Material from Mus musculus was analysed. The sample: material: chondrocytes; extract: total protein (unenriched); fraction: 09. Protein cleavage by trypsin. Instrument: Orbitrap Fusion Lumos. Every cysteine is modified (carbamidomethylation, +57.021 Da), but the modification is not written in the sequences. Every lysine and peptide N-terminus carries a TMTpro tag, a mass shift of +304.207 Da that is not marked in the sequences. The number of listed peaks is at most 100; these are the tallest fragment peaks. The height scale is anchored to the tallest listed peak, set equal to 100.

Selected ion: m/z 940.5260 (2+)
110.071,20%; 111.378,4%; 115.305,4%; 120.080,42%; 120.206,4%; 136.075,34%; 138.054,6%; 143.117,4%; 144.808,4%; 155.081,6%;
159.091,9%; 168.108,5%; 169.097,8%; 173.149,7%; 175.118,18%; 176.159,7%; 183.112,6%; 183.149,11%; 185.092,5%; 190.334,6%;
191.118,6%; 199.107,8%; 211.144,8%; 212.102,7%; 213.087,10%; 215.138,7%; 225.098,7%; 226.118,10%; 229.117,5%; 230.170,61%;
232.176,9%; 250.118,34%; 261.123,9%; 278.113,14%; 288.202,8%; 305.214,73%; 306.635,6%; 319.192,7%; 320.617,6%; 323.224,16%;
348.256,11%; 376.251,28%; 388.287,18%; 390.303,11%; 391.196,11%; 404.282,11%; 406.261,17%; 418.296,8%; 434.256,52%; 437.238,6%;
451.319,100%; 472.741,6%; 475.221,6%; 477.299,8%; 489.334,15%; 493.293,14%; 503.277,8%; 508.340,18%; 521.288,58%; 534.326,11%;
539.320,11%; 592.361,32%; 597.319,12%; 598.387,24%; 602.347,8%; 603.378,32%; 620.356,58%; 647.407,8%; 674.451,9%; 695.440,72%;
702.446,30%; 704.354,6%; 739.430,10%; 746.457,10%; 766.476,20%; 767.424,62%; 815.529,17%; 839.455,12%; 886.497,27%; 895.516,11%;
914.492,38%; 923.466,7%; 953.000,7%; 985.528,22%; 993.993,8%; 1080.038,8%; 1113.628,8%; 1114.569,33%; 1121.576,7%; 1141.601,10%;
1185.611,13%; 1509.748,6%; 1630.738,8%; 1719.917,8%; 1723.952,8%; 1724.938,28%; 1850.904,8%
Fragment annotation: 120.080: imm. F, 169.097: internal AP, 305.214: tag ion, 406.261: a1, 434.256: b1, 451.319: y1, 493.293: a2, 503.277: b2-H2O, 521.288: b2, 592.361: a3, 598.387: y2, 602.347: b3-H2O, 620.356: b3, 695.440: y3, 739.430: a4, 766.476: y4, 767.424: b4, 886.497: a5, 895.516: y5, 914.492: b5, 985.528: b6, 1113.628: y7, 1114.569: b7, 1185.611: b8
Putative peptide: ESVFFAEAPFK (secure, 99%)
Elemental formula: C78[13C]14H136N14[15N]4O23
Monoisotopic mass: 1879.0377 Da
Intensity explained: 49%
Cleavages seen: 10 of 10
Neutral mass: 1879.037 Da